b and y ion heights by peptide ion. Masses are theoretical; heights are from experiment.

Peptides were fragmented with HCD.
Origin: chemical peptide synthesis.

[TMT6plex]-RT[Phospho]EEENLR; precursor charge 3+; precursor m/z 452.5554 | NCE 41
> (175.119,1000) y1
> (193.639,270) b1++
> (284.146,50) b2++
> (288.203,170) y2
> (386.271,40) b1
> (402.246,320) y3
> (531.289,300) y4
> (534.732,30) b6++
> (660.331,210) y5
> (789.374,130) y6

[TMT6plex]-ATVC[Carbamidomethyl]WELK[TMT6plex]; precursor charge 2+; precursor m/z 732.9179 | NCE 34
> (301.207,770) b1
> (376.276,950) y1
> (402.255,840) b2
> (482.760,30) y5++
> (489.360,1000) y2
> (501.323,710) b3
> (618.402,500) y3
> (661.354,680) b4
> (804.482,560) y4
> (847.433,300) b5
> (964.512,980) y5
> (976.476,990) b6
> (1063.581,470) y6
> (1089.560,460) b7
> (1164.628,670) y7

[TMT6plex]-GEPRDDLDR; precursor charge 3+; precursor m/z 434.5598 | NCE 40
> (175.119,1000) y1
> (287.192,310) b1
> (290.146,60) y2
> (335.198,30) b4++
> (392.711,40) b5++
> (395.196,30) y6++
> (403.230,270) y3
> (416.234,620) b2
> (443.723,370) y7++
> (450.225,280) b6++
> (506.767,20) b7++
> (513.287,20) b3
> (518.257,150) y4
> (564.280,40) b8++
> (633.284,170) y5

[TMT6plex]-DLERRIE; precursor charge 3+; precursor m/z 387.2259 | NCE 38
> (148.060,100) y1
> (261.145,30) y2
> (287.177,350) y4++
> (345.197,1000) b1
> (351.698,30) y5++
> (372.216,80) b4++
> (408.240,400) y6++
> (417.246,90) y3
> (450.267,50) b5++
> (458.281,220) b2
> (587.324,110) b3
> (743.425,30) b4

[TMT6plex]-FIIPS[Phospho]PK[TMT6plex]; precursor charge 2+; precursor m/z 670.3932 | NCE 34
> (376.276,280) y1
> (377.239,290) b1
> (473.328,1000) y2
> (490.323,550) b2
> (603.407,810) b3
> (737.380,70) y4

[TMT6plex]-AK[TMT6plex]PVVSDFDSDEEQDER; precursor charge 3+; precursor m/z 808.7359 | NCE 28
> (175.119,160) y1
> (301.207,50) b1
> (304.162,930) y2
> (329.736,250) b2++
> (378.263,20) b3++
> (419.188,40) y3
> (427.797,350) b4++
> (477.331,450) b5++
> (520.847,220) b6++
> (547.247,90) y4
> (578.361,1000) b7++
> (651.895,170) b8++
> (658.465,110) b2
> (676.290,100) y5
> (709.408,730) b9++
> (752.924,100) b10++
> (805.332,290) y6
> (810.438,590) b11++
> (854.586,50) b4
> (874.959,230) b12++
> (920.359,60) y7
> (939.480,180) b13++
> (953.655,50) b5
> (1003.510,50) b14++
> (1007.391,310) y8
> (1061.023,640) b15++
> (1062.500,40) y16++
> (1122.418,130) y9
> (1125.544,90) b16++
> (1155.714,30) b7
> (1269.487,210) y10
> (1384.514,40) y11
> (1417.809,20) b9
> (1471.546,120) y12
> (1570.614,30) y13
> (1766.735,40) y15

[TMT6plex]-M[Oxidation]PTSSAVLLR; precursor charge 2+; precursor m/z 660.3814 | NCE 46
> (175.119,1000) y1
> (288.203,110) y2
> (377.206,80) b1
> (401.287,90) y3
> (500.355,40) y4
> (571.393,70) y5
> (658.425,80) y6
> (745.457,240) y7
> (749.370,40) b5
> (820.407,50) b6
> (846.504,70) y8
> (943.557,340) y9

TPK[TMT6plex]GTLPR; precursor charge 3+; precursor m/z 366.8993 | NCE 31
> (136.589,10) y2++
> (175.119,390) y1
> (199.108,100) b2
> (272.172,210) y2
> (278.686,50) b3++
> (307.197,20) b4++
> (357.721,20) b5++
> (385.256,120) y3
> (450.795,1000) y6++
> (486.303,90) y4
> (499.321,330) y7++
> (543.325,530) y5
> (613.387,20) b4

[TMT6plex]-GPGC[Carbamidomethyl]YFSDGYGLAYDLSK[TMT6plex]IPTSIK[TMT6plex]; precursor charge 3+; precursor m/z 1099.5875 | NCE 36
> (287.192,100) b1
> (376.276,340) y1
> (441.266,20) b3
> (489.360,90) y2
> (576.392,130) y3
> (601.297,100) b4
> (622.921,60) y7++
> (666.437,90) y8++
> (677.440,60) y4
> (722.979,360) y9++
> (764.360,110) b5
> (774.492,1000) y5
> (780.492,50) y10++
> (862.024,60) y11++
> (887.576,200) y6
> (897.542,60) y12++
> (911.428,130) b6
> (982.595,50) y14++
> (998.460,80) b7
> (1092.638,170) y16++
> (1113.487,390) b8
> (1170.509,80) b9
> (1193.667,40) y18++
> (1205.593,310) b18++
> (1244.834,50) y7
> (1262.135,280) b19++
> (1267.201,60) y19++
> (1331.866,50) y8
> (1333.572,50) b10
> (1390.594,100) b11
> (1444.950,20) y9
> (1461.243,20) b23++
> (1503.678,60) b12
> (1559.977,30) y10
> (1574.715,50) b13
> (1852.805,50) b15

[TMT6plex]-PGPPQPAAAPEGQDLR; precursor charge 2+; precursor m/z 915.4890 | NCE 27
> (175.119,150) y1
> (288.203,1000) y2
> (384.244,270) b2
> (403.230,20) y3
> (481.297,50) b3
> (588.310,230) y5
> (706.409,290) b5
> (723.870,190) y14++
> (814.405,150) y7
> (874.498,70) b7
> (885.442,90) y8
> (945.536,100) b8
> (956.480,30) y9
> (1016.573,190) b9
> (1124.569,170) y11
> (1242.668,90) b11
> (1349.681,40) y13
> (1446.734,70) y14
> (1503.755,40) y15
> (1542.775,200) b14

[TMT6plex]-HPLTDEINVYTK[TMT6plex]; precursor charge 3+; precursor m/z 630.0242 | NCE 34
> (289.187,50) b3++
> (320.697,20) y3++
> (339.710,60) b4++
> (367.229,410) b1
> (376.276,310) y1
> (397.224,440) b5++
> (461.745,1000) b6++
> (464.282,20) b2
> (477.323,650) y2
> (518.287,200) b7++
> (575.309,280) b8++
> (577.366,120) b3
> (624.843,70) b9++
> (640.387,640) y3
> (678.414,40) b4
> (739.455,100) y4
> (793.441,70) b5
> (853.498,120) y5
> (922.483,190) b6
> (1035.567,50) b7
> (1149.610,60) b8

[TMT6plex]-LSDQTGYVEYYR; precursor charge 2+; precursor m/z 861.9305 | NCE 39
> (175.119,1000) y1
> (338.182,130) y2
> (343.254,450) b1
> (430.286,120) b2
> (501.246,450) y3
> (545.313,970) b3
> (630.288,90) y4
> (673.372,240) b4
> (729.357,110) y5
> (831.441,490) b6
> (949.441,130) y7
> (994.504,330) b7
> (1093.573,140) b8
> (1178.548,250) y9
> (1222.615,160) b9

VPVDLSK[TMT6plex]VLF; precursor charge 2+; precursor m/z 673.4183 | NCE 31
> (166.086,80) y1
> (197.128,530) b2
> (279.170,80) y2
> (296.197,100) b3
> (411.224,230) b4
> (484.803,1000) b7++
> (524.308,80) b5
> (534.337,500) b8++
> (590.879,120) b9++
> (623.884,160) y9++
> (735.497,220) y4
> (822.529,660) y5
> (935.613,380) y6
> (968.598,140) b7
> (1050.640,870) y7
> (1067.666,60) b8
> (1149.708,520) y8
> (1246.761,130) y9